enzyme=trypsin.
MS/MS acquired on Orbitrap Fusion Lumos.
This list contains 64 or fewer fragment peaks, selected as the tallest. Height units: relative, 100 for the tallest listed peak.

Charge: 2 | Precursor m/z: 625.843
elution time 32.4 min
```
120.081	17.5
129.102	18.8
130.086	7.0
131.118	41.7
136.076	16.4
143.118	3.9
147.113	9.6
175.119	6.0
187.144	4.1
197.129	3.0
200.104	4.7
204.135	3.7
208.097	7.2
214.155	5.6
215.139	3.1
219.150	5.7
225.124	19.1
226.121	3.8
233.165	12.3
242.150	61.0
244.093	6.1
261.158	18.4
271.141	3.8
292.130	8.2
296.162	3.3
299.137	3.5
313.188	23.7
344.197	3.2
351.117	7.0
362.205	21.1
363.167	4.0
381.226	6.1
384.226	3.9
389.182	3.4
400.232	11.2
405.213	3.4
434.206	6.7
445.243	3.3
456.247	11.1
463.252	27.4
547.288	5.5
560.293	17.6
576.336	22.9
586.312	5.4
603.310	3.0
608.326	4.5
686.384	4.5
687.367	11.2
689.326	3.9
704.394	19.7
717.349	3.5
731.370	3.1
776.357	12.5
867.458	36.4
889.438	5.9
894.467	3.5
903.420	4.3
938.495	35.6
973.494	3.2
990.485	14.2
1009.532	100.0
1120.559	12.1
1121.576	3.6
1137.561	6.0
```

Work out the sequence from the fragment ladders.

The precursor ion at m/z 625.843 carries charge 2+, so its neutral mass is 1249.671 Da.

y series, C-terminal end first, starting from the mass of water plus a proton (19.018):
y1 147.113: +128.095 = K
y2 204.135: +57.022 = G
y3 261.158: +57.023 = G
y4 362.205: +101.047 = T
y5 463.252: +101.047 = T
y6 576.336: +113.084 = L/I
y7 704.394: +128.058 = Q
y8 867.458: +163.064 = Y
y9 938.495: +71.037 = A
y10 1009.532: +71.037 = A
Between the last y ion and the whole peptide (MH+): 241.15 = possibly L/I + Q

b ions in order from the N-terminus, measured from a proton (1.007):
b2 242.150: +241.143 = possibly L/I + Q
b3 313.188: +71.038 = A
b4 384.226: +71.038 = A
b5 547.288: +163.062 = Y

From these steps alone: [241.143]AAYQLTTGGK. Read L as L or I.

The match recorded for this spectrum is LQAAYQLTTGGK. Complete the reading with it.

LQ weighs 241.143, for the gap of 241.143.
The peptide's calculated mass is 1249.667 Da.

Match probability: 0.99
Marked peaks: y10 (1009.532); b2 (242.150); y8 (867.458); y9 (938.495); y5 (463.252); b3 (313.188); y6 (576.336); y4 (362.205); y7 (704.394); b2-NH3 (225.124); y1-H2O (129.102); y3 (261.158); y11-H2O++ (560.293); imm Y (136.076); y11-NH3 (1120.559); y7-NH3 (687.367); y1 (147.113); internal-YQ (292.130); y1-NH3 (130.086); internal-QAAY (434.206); a2 (214.155); b5 (547.288); internal-QA (200.104); y7-H2O (686.384); internal-LT-CO (187.144); internal-AYQ (363.167); b4 (384.226); internal-QAA (271.141); y2 (204.135); internal-YQL (405.213); y5-H2O (445.243); b3-NH3 (296.162); y4-H2O (344.197); b9-NH3 (973.494); internal-LT (215.139); internal-LT-H2O (197.129)